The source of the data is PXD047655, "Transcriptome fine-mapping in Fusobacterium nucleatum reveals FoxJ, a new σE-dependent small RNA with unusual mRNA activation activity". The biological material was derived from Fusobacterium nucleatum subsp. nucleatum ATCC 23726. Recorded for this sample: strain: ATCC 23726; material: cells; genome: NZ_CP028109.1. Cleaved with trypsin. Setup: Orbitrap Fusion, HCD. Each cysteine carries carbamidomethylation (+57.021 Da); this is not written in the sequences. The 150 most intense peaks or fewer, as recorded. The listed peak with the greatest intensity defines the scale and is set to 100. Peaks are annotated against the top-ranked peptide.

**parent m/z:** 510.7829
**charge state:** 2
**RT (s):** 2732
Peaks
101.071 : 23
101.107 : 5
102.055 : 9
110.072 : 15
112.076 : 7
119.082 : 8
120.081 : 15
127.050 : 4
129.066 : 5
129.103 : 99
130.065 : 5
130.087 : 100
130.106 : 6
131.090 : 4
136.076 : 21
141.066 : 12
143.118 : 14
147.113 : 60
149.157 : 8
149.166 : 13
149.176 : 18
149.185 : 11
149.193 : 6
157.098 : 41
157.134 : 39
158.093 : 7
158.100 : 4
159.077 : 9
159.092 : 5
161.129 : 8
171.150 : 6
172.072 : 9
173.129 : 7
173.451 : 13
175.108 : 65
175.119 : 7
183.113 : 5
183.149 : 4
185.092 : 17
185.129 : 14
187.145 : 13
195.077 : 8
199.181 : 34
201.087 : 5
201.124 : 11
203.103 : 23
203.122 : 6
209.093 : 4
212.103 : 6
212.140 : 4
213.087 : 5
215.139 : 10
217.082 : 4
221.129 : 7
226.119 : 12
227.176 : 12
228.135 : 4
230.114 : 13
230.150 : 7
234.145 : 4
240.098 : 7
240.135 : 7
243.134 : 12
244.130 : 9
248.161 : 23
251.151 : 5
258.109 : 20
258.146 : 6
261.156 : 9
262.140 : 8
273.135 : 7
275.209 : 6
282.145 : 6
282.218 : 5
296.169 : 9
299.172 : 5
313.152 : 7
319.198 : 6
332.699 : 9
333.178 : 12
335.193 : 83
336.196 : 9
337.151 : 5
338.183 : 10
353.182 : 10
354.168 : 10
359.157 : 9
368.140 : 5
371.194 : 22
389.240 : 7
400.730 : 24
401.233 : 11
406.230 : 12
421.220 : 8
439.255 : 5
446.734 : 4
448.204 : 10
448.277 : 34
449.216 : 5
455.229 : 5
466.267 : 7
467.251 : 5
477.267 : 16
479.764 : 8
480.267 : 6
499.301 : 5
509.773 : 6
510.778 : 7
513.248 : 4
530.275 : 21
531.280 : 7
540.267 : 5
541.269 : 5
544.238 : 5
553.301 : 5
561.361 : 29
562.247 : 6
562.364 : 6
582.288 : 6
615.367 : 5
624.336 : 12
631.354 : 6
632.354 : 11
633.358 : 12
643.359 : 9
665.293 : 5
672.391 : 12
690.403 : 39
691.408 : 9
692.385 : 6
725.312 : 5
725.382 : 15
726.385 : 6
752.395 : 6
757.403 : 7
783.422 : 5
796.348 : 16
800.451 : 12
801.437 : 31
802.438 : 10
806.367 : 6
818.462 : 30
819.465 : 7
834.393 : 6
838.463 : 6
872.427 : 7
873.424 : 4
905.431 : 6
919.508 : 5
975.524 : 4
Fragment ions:
147.113	y1+
248.161	y2+
335.193	y3+
448.277	y4+
561.361	y5+
690.403	y6+
818.462	y7+
919.508	y8+
203.103	b2+
129.103	y1-H2O+
130.087	y1-NH3+
230.150	y2-H2O+
672.391	y6-H2O+
800.451	y7-H2O+
801.437	y7-NH3+
400.730	y7-H2O++
185.092	b2-H2O+
313.152	b3-H2O+
175.108	a2+
353.182	QEL-H2O internal
359.157	TQE internal
371.194	QEL internal
101.071	immonium Q
101.107	immonium K
102.055	immonium E
130.106	y1-H2O+ 13C
131.090	y1-NH3+ 13C
336.196	y3+ 13C
401.233	y7-H2O++ 13C
562.364	y5+ 13C
691.408	y6+ 13C
802.438	y7-NH3+ 13C
819.465	y7+ 13C
Proposed sequence: TTQELISTK
Est. probability: 0.99
Modifications: none | Chemical formula: C43H77N11O17 | Theoretical neutral mass: 1019.5499 Da | Precursor mass error: +1.3 ppm | Matched intensity: 45% | Backbone bonds with an ion: 8 of 8 | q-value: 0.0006 | Protein: Organic solvent tolerance-like N-terminal domain-containing protein (HMPREF0397_0632, D5RBP7) | Location: 118-126 | Organism: Fusobacterium nucleatum | Measured neutral mass: 1019.551 Da